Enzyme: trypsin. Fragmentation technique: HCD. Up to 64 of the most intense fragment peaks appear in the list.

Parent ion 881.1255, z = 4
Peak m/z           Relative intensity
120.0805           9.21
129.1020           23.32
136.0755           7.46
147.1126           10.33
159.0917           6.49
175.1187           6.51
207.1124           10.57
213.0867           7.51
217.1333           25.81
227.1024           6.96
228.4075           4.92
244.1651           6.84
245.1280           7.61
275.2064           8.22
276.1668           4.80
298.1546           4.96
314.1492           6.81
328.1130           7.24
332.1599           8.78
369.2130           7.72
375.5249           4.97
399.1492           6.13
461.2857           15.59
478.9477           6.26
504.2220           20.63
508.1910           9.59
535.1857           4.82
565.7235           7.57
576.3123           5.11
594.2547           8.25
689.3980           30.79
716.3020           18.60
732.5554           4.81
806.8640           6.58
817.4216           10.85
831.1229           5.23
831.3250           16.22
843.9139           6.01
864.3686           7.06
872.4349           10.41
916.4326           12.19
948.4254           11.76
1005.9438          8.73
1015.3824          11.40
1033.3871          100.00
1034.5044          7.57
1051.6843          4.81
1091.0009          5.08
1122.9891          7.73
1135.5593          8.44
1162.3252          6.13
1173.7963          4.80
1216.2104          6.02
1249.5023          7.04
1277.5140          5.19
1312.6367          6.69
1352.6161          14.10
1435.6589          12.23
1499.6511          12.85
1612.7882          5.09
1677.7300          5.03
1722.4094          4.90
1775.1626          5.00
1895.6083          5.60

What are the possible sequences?
1. MRSEPDDSDPFSFDGPEIM[Oxidation]GC[Carbamidomethyl]TGC[Carbamidomethyl]QIDWKK, 0.99

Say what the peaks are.
imm F (120.0805); y1-H2O+ (129.1020); y1+ (147.1126); imm W (159.0917); int. PD (213.0867); int. PF-CO (217.1333); int. EP (227.1024); int. PF (245.1280); y2+ (275.2064); int. PFS-H2O (314.1492); int. PDD (328.1130); int. PFS (332.1599); int. DGPE (399.1492); y3+ (461.2857); b4+ (504.2220); b9-H2O++ (508.1910); b10++ (565.7235); y4+ (576.3123); int. PFSFD (594.2547); y5+ (689.3980); b6+ (716.3020); y13++ (806.8640); b7+ (831.3250); y16++ (948.4254); y17++ (1005.9438); b9-H2O+ (1015.3824); b9+ (1033.3871); y8+ (1034.5044); y19++ (1122.9891); y9+ (1135.5593); b11+ (1277.5140); y11+ (1352.6161); y12+ (1499.6511)

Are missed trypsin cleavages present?
After R2 and K29; 2 in total.

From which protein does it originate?
Nucleosome assembly protein 1-like 1 (NAP1L1, P55209), residues 235 to 264.

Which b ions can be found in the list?
b4, b6, b7, b9, b10 and b11.